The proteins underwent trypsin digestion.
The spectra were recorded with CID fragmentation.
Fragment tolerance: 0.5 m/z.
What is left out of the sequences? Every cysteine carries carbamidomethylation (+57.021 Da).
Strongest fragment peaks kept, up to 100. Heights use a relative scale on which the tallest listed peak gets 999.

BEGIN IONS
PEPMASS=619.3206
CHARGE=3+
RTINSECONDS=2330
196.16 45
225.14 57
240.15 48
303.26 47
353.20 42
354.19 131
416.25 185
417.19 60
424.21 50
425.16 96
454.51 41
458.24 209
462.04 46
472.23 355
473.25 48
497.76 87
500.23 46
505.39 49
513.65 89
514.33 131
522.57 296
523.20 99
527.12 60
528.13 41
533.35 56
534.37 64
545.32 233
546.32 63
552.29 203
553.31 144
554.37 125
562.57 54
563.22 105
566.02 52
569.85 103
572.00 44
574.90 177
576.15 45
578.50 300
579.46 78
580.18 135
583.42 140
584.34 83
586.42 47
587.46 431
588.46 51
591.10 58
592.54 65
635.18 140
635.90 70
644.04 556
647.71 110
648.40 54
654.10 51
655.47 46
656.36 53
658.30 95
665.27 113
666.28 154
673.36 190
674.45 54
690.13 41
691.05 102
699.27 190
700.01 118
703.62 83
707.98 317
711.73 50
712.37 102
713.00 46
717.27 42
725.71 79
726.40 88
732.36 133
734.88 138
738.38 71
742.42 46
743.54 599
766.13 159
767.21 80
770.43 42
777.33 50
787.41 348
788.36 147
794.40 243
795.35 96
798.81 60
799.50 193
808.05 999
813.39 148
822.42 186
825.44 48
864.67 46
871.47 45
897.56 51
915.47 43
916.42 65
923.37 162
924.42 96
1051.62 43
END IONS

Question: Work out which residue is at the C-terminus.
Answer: R (arginine).

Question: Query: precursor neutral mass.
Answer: Take the m/z, subtract 1.00728, multiply what remains by 3, and you get 1854.940 Da.

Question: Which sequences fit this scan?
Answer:
* QLEAQLEEKNQELQR [almost certain, 99%]

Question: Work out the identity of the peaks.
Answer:
b2-NH3	225.14
y2	303.26
b3-H2O	353.20
b3-NH3	354.19
y3	416.25
y3+i	417.19
b4-NH3	425.16
y7^2	458.24
y11^3	472.23
y8^2	523.20
y4	545.32
y4+i	546.32
b5-H2O	552.29
y9-H2O^2	578.50
b10-H2O^2	583.42
y9^2	587.46
y10^2	644.04
b6-H2O	665.27
b6-NH3	666.28
y5	673.36
y5+i	674.45
y11^2	707.98
y12^2	743.54
y6	787.41
y6+i	788.36
b7-H2O	794.40
b7-H2O+i	795.35
y13^2	808.05
y14^2	864.67
y7	915.47

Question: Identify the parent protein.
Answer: Liprin-alpha-3 (Ppfia3, P60469, Mus musculus), residues 401 to 415 (other genes whose proteins hold it: 2).

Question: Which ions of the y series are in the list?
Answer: y2, y3, y4, y5, y6, y7, y8, y9, y10, y11, y12, y13 and y14.

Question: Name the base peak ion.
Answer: m/z 808.05 is identified as y13^2, representing the last 13 residues (EAQLEEKNQELQR), charge 2+.